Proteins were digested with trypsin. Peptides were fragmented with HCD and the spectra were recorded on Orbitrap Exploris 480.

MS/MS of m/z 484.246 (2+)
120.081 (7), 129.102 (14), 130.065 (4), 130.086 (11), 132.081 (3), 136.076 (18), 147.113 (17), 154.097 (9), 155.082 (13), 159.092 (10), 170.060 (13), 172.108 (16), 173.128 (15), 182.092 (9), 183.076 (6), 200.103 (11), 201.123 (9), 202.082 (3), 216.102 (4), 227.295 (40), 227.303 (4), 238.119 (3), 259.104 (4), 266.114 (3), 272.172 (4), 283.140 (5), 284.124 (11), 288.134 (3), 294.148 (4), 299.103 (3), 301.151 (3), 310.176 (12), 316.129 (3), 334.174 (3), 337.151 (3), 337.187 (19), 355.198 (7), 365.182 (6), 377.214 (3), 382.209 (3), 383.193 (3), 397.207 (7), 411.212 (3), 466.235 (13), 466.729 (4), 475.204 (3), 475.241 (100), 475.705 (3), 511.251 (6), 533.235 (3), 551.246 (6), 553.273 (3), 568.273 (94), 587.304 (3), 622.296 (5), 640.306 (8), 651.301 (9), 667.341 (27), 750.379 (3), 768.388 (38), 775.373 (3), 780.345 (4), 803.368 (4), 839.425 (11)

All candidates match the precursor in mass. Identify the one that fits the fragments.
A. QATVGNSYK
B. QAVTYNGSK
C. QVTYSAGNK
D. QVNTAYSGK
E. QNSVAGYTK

Answer: A

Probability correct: 0.99
Peak assignments: 129.102 y1-H2O; 130.086 y1-NH3; 136.076 imm(Y); 147.113 y1; 172.108 a2; 173.128 int TV-CO; 182.092 b2-H2O; 183.076 b2-NH3; 200.103 b2; 201.123 int TV; 202.082 int NS; 259.104 int GNS; 283.140 b3-H2O; 284.124 b3-NH3; 301.151 b3; 310.176 y2; 334.174 y6++; 382.209 b4-H2O; 383.193 b4-NH3; 397.207 y3; 411.212 y8-H2O++; 475.241 parent-H2O++; 511.251 y4; 551.246 y5-NH3; 553.273 b6-H2O; 568.273 y5; 640.306 b7-H2O; 667.341 y6; 750.379 y7-H2O; 768.388 y7; 803.368 b8-H2O; 839.425 y8